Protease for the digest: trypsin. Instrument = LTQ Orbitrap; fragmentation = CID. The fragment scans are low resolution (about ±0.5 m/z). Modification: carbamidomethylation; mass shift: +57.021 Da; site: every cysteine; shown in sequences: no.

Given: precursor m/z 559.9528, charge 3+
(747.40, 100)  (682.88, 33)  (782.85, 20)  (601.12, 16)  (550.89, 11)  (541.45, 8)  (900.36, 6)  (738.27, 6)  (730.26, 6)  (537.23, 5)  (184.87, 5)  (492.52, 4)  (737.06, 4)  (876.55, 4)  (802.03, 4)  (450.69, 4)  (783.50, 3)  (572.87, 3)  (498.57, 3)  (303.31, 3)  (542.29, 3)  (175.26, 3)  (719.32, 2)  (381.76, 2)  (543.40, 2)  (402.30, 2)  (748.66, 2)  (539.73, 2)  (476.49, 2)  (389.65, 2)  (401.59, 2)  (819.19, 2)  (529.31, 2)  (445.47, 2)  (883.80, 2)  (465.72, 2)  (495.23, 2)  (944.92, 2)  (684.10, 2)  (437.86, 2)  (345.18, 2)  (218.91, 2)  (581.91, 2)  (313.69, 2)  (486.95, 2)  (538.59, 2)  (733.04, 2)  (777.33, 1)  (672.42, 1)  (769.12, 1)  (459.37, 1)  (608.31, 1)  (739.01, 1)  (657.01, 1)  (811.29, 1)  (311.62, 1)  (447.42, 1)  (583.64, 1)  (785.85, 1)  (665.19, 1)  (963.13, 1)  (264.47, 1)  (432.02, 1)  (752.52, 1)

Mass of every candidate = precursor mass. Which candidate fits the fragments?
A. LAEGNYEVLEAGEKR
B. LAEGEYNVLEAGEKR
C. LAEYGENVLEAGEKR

Best fit: C
Counting the matched b and y ions gives 14 for A, 14 for B and 16 for C.

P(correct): 0.99
Assigned peaks: {"747.40": "y13++", "682.88": "y12++", "782.85": "y14++", "601.12": "y11++", "550.89": "b10-H2O++", "876.55": "b8", "572.87": "y10++", "303.31": "y2", "175.26": "y1"}